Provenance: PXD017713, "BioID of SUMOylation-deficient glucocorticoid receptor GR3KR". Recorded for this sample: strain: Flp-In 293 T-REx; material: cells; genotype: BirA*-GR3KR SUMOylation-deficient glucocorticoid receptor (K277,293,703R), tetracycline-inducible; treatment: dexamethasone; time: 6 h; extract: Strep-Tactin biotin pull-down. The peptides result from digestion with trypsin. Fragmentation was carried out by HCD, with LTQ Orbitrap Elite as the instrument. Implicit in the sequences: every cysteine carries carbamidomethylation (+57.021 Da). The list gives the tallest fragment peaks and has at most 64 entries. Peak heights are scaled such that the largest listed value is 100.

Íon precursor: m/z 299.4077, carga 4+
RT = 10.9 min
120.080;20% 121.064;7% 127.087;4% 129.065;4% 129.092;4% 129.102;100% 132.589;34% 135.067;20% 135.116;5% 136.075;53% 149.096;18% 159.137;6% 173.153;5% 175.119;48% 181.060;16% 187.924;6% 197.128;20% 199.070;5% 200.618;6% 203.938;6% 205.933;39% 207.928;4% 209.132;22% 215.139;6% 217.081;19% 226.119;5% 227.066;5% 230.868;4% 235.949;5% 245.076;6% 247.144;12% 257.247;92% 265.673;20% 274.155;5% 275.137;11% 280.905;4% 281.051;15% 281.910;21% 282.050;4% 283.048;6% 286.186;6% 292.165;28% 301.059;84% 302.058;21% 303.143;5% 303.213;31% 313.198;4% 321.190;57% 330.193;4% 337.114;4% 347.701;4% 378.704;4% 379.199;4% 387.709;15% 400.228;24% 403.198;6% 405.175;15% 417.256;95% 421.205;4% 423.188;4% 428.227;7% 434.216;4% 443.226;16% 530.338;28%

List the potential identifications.
KYEDEINKR, secure

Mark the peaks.
417.26 (y3) | 321.19 (y5-H2O++) | 136.08 (immonium Y) | 175.12 (y1) | 303.21 (y2) | 530.34 (y4) | 292.17 (b2) | 400.23 (y3-NH3) | 209.13 (y3++) | 265.67 (y4++) | 217.08 (int. ED-CO) | 443.23 (y7-H2O++) | 387.71 (y6++) | 275.14 (b2-NH3) | 286.19 (y2-NH3) | 200.62 (y3-NH3++) | 245.08 (int. ED) | 403.20 (b3-H2O) | 274.16 (b2-H2O) | 227.07 (int. ED-H2O) | 330.19 (y5++) | 421.21 (b3) | 379.20 (y6-NH3++) | 378.70 (y6-H2O++)